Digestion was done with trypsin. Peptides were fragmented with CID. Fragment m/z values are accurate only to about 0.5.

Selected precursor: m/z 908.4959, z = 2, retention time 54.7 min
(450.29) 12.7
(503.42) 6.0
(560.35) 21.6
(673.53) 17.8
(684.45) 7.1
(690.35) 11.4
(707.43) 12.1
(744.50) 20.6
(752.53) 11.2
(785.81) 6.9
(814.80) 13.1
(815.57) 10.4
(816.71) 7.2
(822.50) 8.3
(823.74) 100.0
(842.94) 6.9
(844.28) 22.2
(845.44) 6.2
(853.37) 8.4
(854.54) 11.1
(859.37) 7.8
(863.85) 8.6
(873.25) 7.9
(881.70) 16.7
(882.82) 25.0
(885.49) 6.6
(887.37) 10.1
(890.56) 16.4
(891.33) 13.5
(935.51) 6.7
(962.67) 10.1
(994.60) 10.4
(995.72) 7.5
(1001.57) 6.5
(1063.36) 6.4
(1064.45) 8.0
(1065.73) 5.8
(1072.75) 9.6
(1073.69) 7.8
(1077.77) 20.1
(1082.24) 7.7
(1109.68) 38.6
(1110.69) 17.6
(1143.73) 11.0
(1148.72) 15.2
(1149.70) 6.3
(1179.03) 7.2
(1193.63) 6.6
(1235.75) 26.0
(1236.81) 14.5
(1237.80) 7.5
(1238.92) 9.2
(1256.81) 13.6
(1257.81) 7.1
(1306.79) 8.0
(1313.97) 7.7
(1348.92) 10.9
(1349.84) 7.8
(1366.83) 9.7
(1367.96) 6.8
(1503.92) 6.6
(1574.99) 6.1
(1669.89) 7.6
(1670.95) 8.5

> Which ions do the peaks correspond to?
y16²⁺ 823.74, y12 1235.75, y5 560.35, y7 744.50, y10 1077.77, y6 673.53, y11 1148.72, y12 13C 1236.81, b13 1256.81, y16-H2O²⁺ 814.80, b5-H2O 450.29, b9 854.54, b12 1143.73, y13 1348.92, y8 815.57, y9 962.67, b11 1072.75, b17 13C 1670.95, y13 13C 1349.84, b11 13C 1073.69, b14 1313.97, b17 1669.89, b13 13C 1257.81, b10 1001.57, y11 13C 1149.70, y4 503.42

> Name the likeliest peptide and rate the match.
VAPSILSADFAALGNEIK (0.99)

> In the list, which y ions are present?
y4, y5, y6, y7, y8, y9, y10, y11, y12, y13 and y16.